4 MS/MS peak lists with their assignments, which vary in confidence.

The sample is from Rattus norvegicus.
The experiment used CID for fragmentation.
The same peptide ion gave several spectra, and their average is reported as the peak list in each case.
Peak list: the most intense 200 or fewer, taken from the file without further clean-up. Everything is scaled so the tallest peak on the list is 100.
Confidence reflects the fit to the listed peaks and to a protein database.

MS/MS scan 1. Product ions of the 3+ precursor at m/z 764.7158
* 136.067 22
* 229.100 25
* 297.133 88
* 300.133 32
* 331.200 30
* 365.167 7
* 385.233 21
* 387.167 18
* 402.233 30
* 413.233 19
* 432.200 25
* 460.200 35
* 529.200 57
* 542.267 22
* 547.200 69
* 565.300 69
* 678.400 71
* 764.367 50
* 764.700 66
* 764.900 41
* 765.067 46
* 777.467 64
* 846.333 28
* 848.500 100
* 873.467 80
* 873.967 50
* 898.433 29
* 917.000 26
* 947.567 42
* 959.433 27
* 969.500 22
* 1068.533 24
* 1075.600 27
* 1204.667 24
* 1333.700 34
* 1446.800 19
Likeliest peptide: Q[Gln->pyro-Glu]GQYSPMAIEEQVAVIYAGVR (very strong)
Modifications: cyclisation to pyroglutamate on Q1 | Cleavages seen: 13 of 20 | Species: Rattus norvegicus
Peaks accounted for: y8 = 848.500; y16^2 = 873.467; y6 = 678.400; b5 = 547.200; y5 = 565.300; y7 = 777.467; b5-H2O = 529.200; y16^2+i = 873.967; y9 = 947.567; b4 = 460.200; y12 = 1333.700; PMA internal = 300.133; y4 = 402.233; y3 = 331.200; b8 = 846.333; b9 = 959.433; y10 = 1075.600; y17^2 = 917.000; PM internal = 229.100; y11 = 1204.667; PMAIE internal = 542.267; y4-NH3 = 385.233; y13 = 1446.800; SPMA internal = 387.167

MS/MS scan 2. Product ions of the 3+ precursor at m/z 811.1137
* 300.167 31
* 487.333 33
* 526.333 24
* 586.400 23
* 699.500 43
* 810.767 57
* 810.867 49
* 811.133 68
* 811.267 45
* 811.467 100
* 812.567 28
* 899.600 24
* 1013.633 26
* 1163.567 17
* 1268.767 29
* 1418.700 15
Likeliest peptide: GELLLSLC[Carbamidomethyl]YNPSANSIIVNIIK (strong)
Modifications: carbamidomethylation on C8 | Cleavages seen: 8 of 21 | Species: Rattus norvegicus
Peaks accounted for: precursor^3+i = 811.467; precursor^3 = 811.133; y6 = 699.500; y4 = 487.333; b3 = 300.167; y12 = 1268.767; y9 = 1013.633; b5 = 526.333; y8 = 899.600; y5 = 586.400; b10 = 1163.567; b13 = 1418.700

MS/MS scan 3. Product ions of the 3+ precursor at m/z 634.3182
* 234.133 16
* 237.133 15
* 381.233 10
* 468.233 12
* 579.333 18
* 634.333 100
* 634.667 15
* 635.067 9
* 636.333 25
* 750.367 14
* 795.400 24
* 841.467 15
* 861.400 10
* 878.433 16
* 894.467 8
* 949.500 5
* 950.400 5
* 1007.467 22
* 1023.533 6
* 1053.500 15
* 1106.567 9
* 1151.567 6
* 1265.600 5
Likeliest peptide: HVSIAASEVEQNPASFSK (strong)
Modifications: none | Cleavages seen: 8 of 17 | Species: Rattus norvegicus
Peaks accounted for: y6 = 636.333; b8 = 795.400; y9 = 1007.467; b6 = 579.333; y8 = 878.433; b2 = 237.133; y7 = 750.367; y4 = 468.233; y8-NH3 = 861.400; y10 = 1106.567; b9 = 894.467; b10 = 1023.533; b11 = 1151.567; b12 = 1265.600

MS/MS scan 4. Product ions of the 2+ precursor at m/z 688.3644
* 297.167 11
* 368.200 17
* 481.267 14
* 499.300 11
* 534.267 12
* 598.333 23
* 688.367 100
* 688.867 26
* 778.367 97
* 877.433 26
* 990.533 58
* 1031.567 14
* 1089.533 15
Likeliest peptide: GAASVLVPEQGGYK (weak)
Peaks accounted for: precursor^2 = 688.367; y7 = 778.367; y9 = 990.533; y8 = 877.433; precursor^2+i = 688.867; b7 = 598.333; b5-H2O = 368.200; b6-H2O = 481.267; b6 = 499.300